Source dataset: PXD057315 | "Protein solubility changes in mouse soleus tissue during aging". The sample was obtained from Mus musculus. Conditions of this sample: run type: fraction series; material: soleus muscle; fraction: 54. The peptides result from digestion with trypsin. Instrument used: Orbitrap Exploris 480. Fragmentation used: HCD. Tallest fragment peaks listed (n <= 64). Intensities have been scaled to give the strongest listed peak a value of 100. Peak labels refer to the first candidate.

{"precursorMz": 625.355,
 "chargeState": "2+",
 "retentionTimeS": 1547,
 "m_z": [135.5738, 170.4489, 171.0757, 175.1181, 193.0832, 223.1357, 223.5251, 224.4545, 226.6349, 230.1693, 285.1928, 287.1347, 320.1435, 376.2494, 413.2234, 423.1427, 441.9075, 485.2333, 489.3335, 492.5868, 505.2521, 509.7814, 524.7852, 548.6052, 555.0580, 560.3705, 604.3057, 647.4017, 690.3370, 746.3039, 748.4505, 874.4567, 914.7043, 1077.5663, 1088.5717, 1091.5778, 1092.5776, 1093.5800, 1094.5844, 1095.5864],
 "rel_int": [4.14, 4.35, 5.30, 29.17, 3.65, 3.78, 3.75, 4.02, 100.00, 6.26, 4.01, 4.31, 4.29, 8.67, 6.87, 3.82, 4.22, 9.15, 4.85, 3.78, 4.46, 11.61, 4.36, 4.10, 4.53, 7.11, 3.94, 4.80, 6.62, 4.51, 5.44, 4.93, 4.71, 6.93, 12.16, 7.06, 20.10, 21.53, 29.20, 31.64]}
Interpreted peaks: 175.1181 [y1], 287.1347 [y2-NH3], 376.2494 [b1], 485.2333 [y4-NH3], 489.3335 [b2], 560.3705 [b3], 647.4017 [b4], 690.3370 [y6], 748.4505 [b5], 874.4567 [y8]
Peptide: (+304.21)-AIASTPTER - high, 99%
Modified residues: a TMTpro tag on the N-terminus; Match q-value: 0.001; Protein match: Integrin alpha-2 (Itga2, Q62469); Protein positions: 328-336; Taxon: Mus musculus